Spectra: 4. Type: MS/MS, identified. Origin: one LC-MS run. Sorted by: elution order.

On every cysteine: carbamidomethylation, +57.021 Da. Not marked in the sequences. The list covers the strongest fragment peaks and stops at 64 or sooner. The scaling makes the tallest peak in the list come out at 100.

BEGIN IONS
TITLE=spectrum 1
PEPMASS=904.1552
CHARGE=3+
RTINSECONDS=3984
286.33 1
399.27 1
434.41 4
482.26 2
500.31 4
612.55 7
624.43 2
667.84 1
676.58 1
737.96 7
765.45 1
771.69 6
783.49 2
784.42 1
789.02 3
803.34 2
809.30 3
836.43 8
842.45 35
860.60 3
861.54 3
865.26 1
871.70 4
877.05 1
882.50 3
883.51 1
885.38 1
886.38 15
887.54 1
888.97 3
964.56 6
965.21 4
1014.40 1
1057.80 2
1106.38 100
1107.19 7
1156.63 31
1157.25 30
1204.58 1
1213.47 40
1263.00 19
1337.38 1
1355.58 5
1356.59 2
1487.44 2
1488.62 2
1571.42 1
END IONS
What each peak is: b4 (399.27) | b5-H2O (482.26) | b5 (500.31) | y12^2 (612.55) | y22^3 (737.96) | y23^3 (771.69) | b8 (783.49) | y24^3 (809.30) | b17^2 (836.43) | y25^3 (842.45) | y17^2 (871.70) | b9 (882.50) | b9 M+1 (883.51) | y19^2 (964.56) | y21^2 (1057.80) | y22^2 (1106.38) | y23^2 (1156.63) | y24^2 (1213.47) | y25^2 (1263.00)
Putative peptide: SVVITPSVVSSSESQPSKPTAPAVVEK (fairly confident, 90%)
Backbone bonds with an ion: 10 of 26
Observed mass: 2709.444 Da

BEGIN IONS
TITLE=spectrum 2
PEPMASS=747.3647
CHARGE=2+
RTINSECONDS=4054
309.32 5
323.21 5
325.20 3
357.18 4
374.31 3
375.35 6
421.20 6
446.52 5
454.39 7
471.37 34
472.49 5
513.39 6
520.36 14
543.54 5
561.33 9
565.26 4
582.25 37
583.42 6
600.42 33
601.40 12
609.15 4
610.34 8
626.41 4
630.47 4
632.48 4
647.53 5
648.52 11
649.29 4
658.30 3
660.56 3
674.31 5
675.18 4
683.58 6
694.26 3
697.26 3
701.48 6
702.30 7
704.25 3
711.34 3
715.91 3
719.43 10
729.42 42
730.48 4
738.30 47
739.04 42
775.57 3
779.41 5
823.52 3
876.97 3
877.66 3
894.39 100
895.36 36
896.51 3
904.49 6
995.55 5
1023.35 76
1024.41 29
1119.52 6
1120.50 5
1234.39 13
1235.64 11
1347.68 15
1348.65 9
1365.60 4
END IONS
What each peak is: y3 (374.31) | b3 (375.35) | y4 (471.37) | y4 M+1 (472.49) | y5-H2O (582.25) | y5 (600.42) | y5 M+1 (601.40) | b5 (632.48) | y6-H2O (697.26) | parent-H2O^2 (738.30) | b6 (779.41) | b7 (894.39) | b7 M+1 (895.36) | b8 (1023.35) | b8 M+1 (1024.41) | y9 (1119.52) | b10 (1234.39) | b11 (1347.68) | b11 M+1 (1348.65)
Putative peptide: RAFPCFDEPNLK (confident, 99%)
Backbone bonds with an ion: 8 of 11
Observed mass: 1492.715 Da

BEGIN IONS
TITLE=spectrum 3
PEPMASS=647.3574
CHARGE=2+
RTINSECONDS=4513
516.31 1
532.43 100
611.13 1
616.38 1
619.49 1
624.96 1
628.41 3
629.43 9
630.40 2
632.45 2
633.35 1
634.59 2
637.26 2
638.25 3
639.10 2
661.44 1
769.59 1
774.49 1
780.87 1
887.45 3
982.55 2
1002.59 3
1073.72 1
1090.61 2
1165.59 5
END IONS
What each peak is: parent-H2O^2 (638.25) | y8 (887.45) | y9 (1002.59) | b9 (1090.61) | y10 (1165.59)
Putative peptide: KYDLLNTLEGK (fairly confident, 90%)
Backbone bonds with an ion: 4 of 10
Observed mass: 1292.700 Da

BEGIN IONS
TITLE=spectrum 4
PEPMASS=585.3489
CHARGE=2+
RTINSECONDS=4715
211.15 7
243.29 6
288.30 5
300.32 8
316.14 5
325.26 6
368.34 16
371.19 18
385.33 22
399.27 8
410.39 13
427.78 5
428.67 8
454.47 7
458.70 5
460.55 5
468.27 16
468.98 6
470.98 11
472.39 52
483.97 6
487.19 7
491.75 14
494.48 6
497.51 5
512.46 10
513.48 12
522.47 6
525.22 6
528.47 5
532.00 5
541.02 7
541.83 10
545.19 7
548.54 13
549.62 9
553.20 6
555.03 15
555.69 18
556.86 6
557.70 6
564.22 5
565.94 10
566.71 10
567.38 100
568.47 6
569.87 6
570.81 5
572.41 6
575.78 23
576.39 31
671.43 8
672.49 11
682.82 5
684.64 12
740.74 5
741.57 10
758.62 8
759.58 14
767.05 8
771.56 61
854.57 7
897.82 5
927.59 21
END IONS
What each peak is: b2 (243.29) | y2 (288.30) | b3 (300.32) | y3-NH3 (368.34) | y3 (385.33) | b4 (399.27) | b5-H2O (468.27) | y4 (472.39) | b6-H2O (567.38) | parent-H2O^2 (576.39) | y6 (684.64) | y7 (771.56) | a9 (854.57) | y9 (927.59)
Putative peptide: LEGVSVLSPLR (confident, 99%)
Backbone bonds with an ion: 7 of 10
Observed mass: 1168.683 Da

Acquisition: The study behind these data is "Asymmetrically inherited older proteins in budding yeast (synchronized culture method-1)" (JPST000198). Species of origin: Saccharomyces cerevisiae. The peptides result from digestion with trypsin. The spectra were recorded on LTQ Orbitrap. Fragment m/z values are accurate only to about 0.5.